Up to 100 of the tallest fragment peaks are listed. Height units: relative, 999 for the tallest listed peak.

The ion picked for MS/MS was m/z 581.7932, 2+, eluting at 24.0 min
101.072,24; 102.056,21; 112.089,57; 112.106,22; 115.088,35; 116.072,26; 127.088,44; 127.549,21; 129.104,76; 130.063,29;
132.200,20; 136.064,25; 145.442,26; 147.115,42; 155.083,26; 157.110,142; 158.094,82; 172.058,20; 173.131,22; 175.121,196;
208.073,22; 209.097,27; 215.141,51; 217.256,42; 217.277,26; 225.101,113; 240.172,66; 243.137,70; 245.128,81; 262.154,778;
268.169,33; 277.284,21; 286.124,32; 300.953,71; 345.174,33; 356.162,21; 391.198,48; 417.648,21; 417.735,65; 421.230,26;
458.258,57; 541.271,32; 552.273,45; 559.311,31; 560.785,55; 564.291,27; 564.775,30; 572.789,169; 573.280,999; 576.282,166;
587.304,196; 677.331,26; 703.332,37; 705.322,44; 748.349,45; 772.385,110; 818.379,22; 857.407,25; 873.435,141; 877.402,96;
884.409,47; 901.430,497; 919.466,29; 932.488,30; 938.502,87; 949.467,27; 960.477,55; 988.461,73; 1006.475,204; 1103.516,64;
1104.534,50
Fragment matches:
175.121 y1 +R
262.154 y2 +S
391.198 y3 +E
576.282 y5 +GQ
705.322 y6 +E
1006.475 y9 +GMI
345.174 b3 +RGM
458.258 b4 +I
587.304 b5 +E
772.385 b7 +GQ
901.430 b8 +E
988.461 b9 +S
157.110 y1-18
158.094 y1-17
245.128 y2-17
884.409 b8-17
559.311 a5
873.435 a8
572.789 precursor-18^2
573.280 precursor-17^2
215.141 int IE-28
243.137 int IE
101.072 immonium Q
102.056 immonium E
112.089 immonium R-17
Leading candidate: RGMIEGQESR
Certainty: very strong
Mods: none
Precursor mass error: +13.6 ppm
Explained intensity: 71%
Bonds covered: 7 of 9
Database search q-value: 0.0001
Measured neutral mass: 1161.572 Da

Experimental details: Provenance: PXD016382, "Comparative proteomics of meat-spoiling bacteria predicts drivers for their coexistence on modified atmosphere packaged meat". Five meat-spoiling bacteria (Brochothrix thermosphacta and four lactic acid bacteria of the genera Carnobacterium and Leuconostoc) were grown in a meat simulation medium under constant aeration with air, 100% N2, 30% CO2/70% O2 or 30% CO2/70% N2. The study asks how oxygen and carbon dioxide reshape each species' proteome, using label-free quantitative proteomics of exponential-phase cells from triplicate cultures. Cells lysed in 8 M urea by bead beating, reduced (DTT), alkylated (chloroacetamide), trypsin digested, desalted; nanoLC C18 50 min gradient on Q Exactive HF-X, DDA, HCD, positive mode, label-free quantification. Sample details: material: bacterial cells; medium: meat simulation medium; time: exponential growth phase. Enzyme used for proteolysis: trypsin. Setup: Q Exactive HF-X, HCD.